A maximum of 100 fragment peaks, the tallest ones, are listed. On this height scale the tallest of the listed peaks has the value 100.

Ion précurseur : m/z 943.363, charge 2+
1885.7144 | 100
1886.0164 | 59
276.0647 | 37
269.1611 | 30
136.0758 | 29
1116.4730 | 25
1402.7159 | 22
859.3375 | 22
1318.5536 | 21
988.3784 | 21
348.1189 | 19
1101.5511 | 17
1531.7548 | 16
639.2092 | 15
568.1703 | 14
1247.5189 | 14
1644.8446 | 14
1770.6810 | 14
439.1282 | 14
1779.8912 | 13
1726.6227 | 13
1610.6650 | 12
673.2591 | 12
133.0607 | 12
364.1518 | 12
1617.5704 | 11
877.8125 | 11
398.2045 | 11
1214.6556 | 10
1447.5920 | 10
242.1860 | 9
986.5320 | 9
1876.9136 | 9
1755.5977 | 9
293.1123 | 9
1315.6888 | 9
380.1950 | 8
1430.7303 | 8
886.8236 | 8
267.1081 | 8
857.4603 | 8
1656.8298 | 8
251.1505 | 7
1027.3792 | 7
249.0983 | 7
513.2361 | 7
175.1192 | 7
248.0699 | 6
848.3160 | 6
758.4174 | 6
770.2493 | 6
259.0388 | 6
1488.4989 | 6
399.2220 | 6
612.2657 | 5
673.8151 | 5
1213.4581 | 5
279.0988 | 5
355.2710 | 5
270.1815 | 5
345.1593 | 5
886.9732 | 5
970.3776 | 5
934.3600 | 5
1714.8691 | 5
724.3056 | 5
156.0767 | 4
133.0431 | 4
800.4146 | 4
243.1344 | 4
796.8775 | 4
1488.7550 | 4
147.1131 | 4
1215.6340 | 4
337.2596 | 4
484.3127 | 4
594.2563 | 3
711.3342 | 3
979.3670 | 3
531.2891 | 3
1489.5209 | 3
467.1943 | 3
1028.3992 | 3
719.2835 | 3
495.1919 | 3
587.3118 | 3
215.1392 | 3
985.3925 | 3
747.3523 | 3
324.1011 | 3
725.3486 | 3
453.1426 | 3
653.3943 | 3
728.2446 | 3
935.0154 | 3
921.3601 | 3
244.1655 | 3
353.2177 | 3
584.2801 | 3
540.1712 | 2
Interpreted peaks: {"y2 +HL": 269.1611, "y3 +E": 398.2045, "y4 +D": 513.2361, "y5 +C[+57.0215]": 673.2591, "y6 +W": 859.3375, "y7 +E": 988.3784, "y8 +K": 1116.4730, "y9 +M": 1247.5189, "y10 +A": 1318.5536, "y11 +E": 1447.5920, "y11++": 724.3056, "y12 +Y": 1610.6650, "y13 +C[+57.0215]": 1770.6810, "b2 +DC[+57.0215]": 276.0647, "b3 +Y": 439.1282, "b4 +E": 568.1703, "b5 +A": 639.2092, "b6 +M": 770.2493, "b8 +KE": 1027.3792, "b9 +W": 1213.4581, "b11 +C[+57.0215]D": 1488.4989, "b12 +E": 1617.5704, "b13++ +H": 877.8125, "y2-H2O": 251.1505, "y3-H2O": 380.1950, "y7-H2O": 970.3776, "a2": 248.0699, "a4": 540.1712, "precursor-H2O++": 934.3600, "precursor": 1885.7144, "YEA internal": 364.1518, "C[+57.0215]YE internal": 453.1426, "YEAM internal": 495.1919, "C(cam) immonium": 133.0431, "Y immonium": 136.0758}
Top candidate: DC[+57.0215]YEAMKEWC[+57.0215]DEHL 0.99
Elemental formula: C79H112N20O28S3; Share of listed intensity explained: 53%; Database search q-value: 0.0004; Source protein: Barrier-to-autointegration factor 1 (NEMVEDRAFT_v1g195148, A7T0B6); Residues: 74-87; Precursor neutral mass: 1884.711 Da; Order not shown by the fragments: none

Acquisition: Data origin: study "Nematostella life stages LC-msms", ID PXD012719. The sample was taken from Nematostella vectensis. Protease: trypsin. Instrument | Q Exactive. Fragment m/z values are singly charged equivalents where a charge could be assigned, and as recorded otherwise.